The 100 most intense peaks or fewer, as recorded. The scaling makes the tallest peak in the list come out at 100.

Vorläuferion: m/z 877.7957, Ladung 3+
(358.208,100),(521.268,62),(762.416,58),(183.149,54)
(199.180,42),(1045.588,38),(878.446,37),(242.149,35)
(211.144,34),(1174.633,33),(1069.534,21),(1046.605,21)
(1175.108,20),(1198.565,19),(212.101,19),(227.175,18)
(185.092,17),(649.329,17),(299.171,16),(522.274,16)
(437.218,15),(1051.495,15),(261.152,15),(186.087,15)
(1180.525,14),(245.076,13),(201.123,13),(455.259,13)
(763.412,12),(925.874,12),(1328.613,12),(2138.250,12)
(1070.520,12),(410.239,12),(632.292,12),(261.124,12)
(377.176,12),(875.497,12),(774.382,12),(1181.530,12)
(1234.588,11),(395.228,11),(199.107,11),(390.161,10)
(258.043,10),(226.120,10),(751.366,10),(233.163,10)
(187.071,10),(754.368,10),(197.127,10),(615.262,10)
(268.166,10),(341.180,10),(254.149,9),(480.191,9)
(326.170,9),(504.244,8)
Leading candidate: IINNPSESVDEFIQGLLLQYPNK
P(correct): 99%
Elemental formula: C119H187N29O38
Calculated monoisotopic mass: 2630.3592 Da
Intensity explained: 59%
Bonds covered: 11 of 22
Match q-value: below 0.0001
Organism: Phaeodactylum tricornutum
Measured neutral mass: 2630.365 Da
What each peak is: y2+ = 261.152, y3+ = 358.208, y4+ = 521.268, y5+ = 649.329, y6+ = 762.416, y7+ = 875.497, y9+ = 1045.588, b2+ = 227.175, b4+ = 455.259, b10+ = 1069.534, b11+ = 1198.565, y3-NH3+ = 341.180, y4-NH3+ = 504.244, y5-NH3+ = 632.292, b7-NH3+ = 751.366, b10-H2O+ = 1051.495, b11-H2O+ = 1180.525, b12-NH3+ = 1328.613, a2+ = 199.180, internal PS = 185.092, internal QG = 186.087, internal NP = 212.101, internal IQ = 242.149, internal DE = 245.076, internal YP = 261.124, internal IQG = 299.171, internal PSESVD = 615.262, y4+ isotope = 522.274, b11-H2O+ isotope = 1181.530

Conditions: The sample was obtained from Phaeodactylum tricornutum. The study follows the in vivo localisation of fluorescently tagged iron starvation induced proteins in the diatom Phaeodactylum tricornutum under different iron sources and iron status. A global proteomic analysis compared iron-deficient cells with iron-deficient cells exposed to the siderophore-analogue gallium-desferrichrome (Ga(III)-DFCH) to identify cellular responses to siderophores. The sample: material: cells. Digestion was done with trypsin. Run on Q Exactive Plus.